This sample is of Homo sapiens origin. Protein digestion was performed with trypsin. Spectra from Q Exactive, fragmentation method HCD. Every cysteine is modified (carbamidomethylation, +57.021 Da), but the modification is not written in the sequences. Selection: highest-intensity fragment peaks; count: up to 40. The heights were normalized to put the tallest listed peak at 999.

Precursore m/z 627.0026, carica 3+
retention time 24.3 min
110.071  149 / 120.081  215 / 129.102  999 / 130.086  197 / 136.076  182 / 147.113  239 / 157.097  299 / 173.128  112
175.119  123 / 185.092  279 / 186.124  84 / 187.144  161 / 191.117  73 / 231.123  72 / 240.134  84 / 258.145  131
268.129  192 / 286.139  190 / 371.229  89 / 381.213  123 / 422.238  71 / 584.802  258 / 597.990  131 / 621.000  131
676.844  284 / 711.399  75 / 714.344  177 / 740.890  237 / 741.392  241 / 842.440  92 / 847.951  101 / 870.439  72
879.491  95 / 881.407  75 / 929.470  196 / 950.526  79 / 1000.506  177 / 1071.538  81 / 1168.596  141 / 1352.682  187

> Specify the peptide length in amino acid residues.
Its length is 17 residues.

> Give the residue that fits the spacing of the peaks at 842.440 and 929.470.
The gap amounts to 87.030; the matching residue is serine (S) at residue mass 87.032.

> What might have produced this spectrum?
SPTIKPSPAASKEYFQK
Match confidence: 0.99

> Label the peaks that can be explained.
y1 = 147.113, y3 = 422.238, y5 = 714.344, y6 = 842.440, y7 = 929.470, y8 = 1000.506, y9 = 1071.538, y10 = 1168.596, y10++ = 584.802, y12 = 1352.682, y12++ = 676.844, y13++ = 740.890, y15++ = 847.951, y16+++ = 597.990, b2 = 185.092, b3 = 286.139, b7 = 711.399, b9 = 879.491, b10 = 950.526, y1-H2O = 129.102, y1-NH3 = 130.086, b3-H2O = 268.129, b4-H2O = 381.213, a2 = 157.097, a3 = 258.145, precursor-H2O+++ = 621.000, internal-PAA = 240.134, imm F = 120.081, imm Y = 136.076, y13++ M+1 = 741.392